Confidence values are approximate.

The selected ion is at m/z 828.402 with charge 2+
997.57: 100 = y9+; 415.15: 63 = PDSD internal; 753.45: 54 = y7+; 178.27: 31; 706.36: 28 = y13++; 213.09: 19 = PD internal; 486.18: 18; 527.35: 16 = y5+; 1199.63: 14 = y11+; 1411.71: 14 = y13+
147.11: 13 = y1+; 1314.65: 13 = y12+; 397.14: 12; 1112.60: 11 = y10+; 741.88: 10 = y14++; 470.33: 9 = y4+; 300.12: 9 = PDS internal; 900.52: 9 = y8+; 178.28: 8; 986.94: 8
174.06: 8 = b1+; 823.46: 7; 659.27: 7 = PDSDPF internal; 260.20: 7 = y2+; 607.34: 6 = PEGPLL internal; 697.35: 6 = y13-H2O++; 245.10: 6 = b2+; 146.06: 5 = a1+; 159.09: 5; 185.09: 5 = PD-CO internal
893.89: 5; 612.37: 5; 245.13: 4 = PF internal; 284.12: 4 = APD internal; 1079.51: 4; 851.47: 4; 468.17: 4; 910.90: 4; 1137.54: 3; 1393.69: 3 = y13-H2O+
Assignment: (+42.01)-MAPDSDPFPEGPLLK
Confidence: firm
Close rivals: none found
Mods: acetylation on the N-terminus; Formula: C75H114N16O24S; Calculated mass: 1654.7913 Da; Share of listed intensity explained: 79%; Backbone bonds with an ion: 12 of 14; Organism: Homo sapiens; Precursor neutral mass: 1654.789 Da; Order not fixed by the main ion series: P9-E10, P12-L13

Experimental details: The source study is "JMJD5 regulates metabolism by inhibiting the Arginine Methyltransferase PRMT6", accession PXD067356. The study's record names Homo sapiens and Mus musculus. Experimental condition: genotype: JMJD5 wild type. Proteolysis was carried out with trypsin. Instrument: Orbitrap Fusion Lumos; fragmentation: HCD.